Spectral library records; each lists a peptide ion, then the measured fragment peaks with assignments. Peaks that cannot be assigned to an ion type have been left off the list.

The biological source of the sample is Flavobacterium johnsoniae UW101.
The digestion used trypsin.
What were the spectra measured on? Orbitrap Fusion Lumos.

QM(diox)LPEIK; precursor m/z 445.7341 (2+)
101.07 7 a1
129.10 43 y1-H2O
130.09 28 y1-NH3
147.11 49 y1
199.11 15 int PE-CO
227.10 57 int PE
242.18 11 y2-H2O
243.65 7 y4²⁺
260.20 76 y2
274.08 20 b2-H2O
275.07 29 b2-NH3
292.09 12 b2
340.18 35 int LPE
371.23 14 y3-H2O
387.17 32 b3-H2O
388.15 7 b3-NH3
389.24 10 y3
405.18 8 b3
436.73 19 parent-H2O²⁺
486.29 100 y4
581.36 5 y5-H2O
599.37 18 y5
613.26 43 b5-H2O
726.34 6 b6-H2O
762.40 6 y6
Confidence in the match: good, 90%

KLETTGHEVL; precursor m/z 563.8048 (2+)
110.07 18 imm H
132.10 6 y1
201.12 6 int EV-CO
229.12 5 int EV
231.17 10 y2
242.18 7 b2
267.11 5 int HE
324.13 5 int GHE
375.69 10 b7-NH3²⁺
384.20 56 b7²⁺
439.72 6 b8-H2O²⁺
440.21 17 b8-NH3²⁺
448.72 100 b8²⁺
498.26 16 b9²⁺
612.33 5 b6-H2O
630.34 17 b6
739.40 6 a7
749.39 4 b7-H2O
756.38 6 y7
767.40 25 b7
867.42 19 y8-H2O
878.43 4 b8-H2O
885.43 14 y8
896.44 17 b8
998.51 12 y9
Confidence in the match: firm, 99%